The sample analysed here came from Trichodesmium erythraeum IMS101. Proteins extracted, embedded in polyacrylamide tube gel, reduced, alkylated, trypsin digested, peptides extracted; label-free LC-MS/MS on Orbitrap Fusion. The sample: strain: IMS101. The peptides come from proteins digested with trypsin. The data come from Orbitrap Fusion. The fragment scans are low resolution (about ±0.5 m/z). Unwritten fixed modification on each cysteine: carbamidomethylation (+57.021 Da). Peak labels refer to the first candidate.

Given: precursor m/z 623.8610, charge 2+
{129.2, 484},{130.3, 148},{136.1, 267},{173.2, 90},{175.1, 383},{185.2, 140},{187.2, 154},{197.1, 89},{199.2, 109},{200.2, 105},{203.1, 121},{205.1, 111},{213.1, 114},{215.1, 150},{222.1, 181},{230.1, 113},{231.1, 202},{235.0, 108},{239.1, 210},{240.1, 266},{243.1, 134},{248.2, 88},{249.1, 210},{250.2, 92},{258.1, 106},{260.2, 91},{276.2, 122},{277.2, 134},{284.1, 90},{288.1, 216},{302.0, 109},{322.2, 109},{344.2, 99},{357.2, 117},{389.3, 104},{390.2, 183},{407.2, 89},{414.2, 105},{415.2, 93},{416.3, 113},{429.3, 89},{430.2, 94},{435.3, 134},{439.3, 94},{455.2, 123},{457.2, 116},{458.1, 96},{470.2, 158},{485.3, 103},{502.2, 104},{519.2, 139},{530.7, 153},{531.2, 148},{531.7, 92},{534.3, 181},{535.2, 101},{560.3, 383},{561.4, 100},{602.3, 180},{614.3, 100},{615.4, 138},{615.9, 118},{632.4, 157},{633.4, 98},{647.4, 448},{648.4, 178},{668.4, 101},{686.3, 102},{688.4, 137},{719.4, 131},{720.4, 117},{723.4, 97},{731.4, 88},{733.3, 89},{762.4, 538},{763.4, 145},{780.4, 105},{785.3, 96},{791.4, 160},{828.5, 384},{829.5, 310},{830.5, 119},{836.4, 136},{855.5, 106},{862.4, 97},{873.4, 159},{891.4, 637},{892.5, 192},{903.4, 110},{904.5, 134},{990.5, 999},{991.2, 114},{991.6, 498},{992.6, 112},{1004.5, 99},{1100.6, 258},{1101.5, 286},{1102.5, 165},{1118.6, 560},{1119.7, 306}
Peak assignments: 175.1 is y1+ +R, 322.2 is y2+ +F, 435.3 is y3+ +I, 534.3 is y4+ +V, 647.4 is y5+ +I, 762.4 is y6+ +D, 891.4 is y7+ +E, 990.5 is y8+ +V, 1118.6 is y9+ +Q, 560.3 is y9++, 485.3 is b4+, 873.4 is y7-H2O+, 1100.6 is y9-H2O+, 1101.5 is y9-NH3+, 239.1 is b2-H2O+, 240.1 is b2-NH3+, 457.2 is a4+, 648.4 is y5+ iso1, 763.4 is y6+ iso1, 892.5 is y7+ iso1, 1102.5 is y9-NH3+ iso1, 1119.7 is y9+ iso1
Call: KQVEDIVIFR (very high)
PTMs: none
Molecular formula: C57H95N15O16
Matched intensity: 39%
Backbone bonds with an ion: 9 of 9
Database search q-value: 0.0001
From protein: ATP-binding region, ATPase-like (Tery_4127, Q10X89)
Position in protein: 376-385
Neutral mass: 1245.707 Da
Residues whose order the peaks leave open: none